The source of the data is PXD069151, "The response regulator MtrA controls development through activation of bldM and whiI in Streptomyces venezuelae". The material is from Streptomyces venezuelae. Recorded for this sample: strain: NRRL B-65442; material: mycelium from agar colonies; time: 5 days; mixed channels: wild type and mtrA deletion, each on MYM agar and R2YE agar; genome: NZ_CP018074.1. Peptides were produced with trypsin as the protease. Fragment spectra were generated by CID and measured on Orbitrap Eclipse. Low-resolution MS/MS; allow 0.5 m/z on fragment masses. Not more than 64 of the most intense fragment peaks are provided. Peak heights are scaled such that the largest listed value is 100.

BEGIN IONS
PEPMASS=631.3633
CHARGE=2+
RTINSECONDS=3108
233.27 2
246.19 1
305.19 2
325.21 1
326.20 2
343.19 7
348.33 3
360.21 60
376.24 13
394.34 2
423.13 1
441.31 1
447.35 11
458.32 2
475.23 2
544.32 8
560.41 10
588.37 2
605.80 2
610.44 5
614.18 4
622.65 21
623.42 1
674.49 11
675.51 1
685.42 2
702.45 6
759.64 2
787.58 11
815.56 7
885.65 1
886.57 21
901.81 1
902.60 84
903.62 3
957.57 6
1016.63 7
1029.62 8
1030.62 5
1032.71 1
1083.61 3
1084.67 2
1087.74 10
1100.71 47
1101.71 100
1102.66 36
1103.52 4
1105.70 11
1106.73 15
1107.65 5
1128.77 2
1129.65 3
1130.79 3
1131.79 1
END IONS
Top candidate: (+304.21)-AALNIDNAR
Posterior probability: 99%
Chemical formula: C47[13C]7H93N15[15N]2O17 | Calculated monoisotopic mass: 1260.7111 Da | Error: +0.8 ppm | Explained intensity: 49% | Backbone bonds with an ion: 8 of 8 | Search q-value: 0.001 | Neutral mass: 1260.712 Da | Residues the ladder does not order: none
Assigned peaks:
ion	m/z
y2	246.19
a1	348.33
y3	360.21
b1	376.24
b2	447.35
y4	475.23
b3	560.41
parent-H2O(2+)	622.65
b4	674.49
b4+i	675.51
y6	702.45
b5	787.58
y7	815.56
y8	886.57
b6	902.60
b6+i	903.62
b7	1016.63
b8	1087.74